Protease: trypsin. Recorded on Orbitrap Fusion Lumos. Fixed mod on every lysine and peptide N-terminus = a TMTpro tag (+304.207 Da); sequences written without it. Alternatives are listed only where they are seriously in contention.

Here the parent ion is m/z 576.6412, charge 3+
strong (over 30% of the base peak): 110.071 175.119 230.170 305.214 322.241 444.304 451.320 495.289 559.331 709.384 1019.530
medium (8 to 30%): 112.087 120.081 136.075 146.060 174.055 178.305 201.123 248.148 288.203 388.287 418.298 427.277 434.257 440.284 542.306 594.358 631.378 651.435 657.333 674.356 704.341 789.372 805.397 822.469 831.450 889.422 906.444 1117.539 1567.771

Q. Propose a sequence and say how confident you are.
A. W[Trp->Kynurenin]VDLTMDDIRR (prob. 0.90)

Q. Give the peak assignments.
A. 175.119 y1, 444.304 y3, 559.331 y4, 674.356 y5, 805.397 y6, 906.444 y7, 1019.530 y8, 495.289 b1, 594.358 b2, 709.384 b3, 822.469 b4, 427.277 y3-NH3, 542.306 y4-NH3, 657.333 y5-NH3, 889.422 y7-NH3, 1117.539 y9-NH3, 112.087 R-NH3 immonium, 305.214 cleaved tag

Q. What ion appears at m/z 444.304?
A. Peak m/z 444.304 -> y3: the last 3 residues (IRR), charge 1+.